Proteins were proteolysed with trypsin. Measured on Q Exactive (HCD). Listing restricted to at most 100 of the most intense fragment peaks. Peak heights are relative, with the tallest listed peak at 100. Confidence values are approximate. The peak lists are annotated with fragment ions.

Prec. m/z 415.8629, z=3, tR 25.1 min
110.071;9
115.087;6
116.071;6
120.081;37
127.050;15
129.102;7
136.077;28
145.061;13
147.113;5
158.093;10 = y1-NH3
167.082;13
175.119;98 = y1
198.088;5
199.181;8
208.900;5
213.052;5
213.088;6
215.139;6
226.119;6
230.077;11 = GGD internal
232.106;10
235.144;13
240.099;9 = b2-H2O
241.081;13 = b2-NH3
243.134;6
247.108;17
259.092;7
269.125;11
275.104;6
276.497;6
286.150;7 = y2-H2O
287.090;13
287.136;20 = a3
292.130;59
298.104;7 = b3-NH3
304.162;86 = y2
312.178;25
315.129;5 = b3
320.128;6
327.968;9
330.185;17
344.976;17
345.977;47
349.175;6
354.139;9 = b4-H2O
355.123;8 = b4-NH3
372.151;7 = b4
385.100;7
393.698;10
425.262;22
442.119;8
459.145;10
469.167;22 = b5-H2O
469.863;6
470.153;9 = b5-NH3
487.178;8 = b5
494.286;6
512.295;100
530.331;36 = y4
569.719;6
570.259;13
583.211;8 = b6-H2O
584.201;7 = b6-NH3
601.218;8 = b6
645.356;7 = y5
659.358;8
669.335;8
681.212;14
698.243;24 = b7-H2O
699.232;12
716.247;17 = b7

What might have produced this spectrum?
QEGGDNDLIER (near certain, 99%)

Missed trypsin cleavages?
Zero.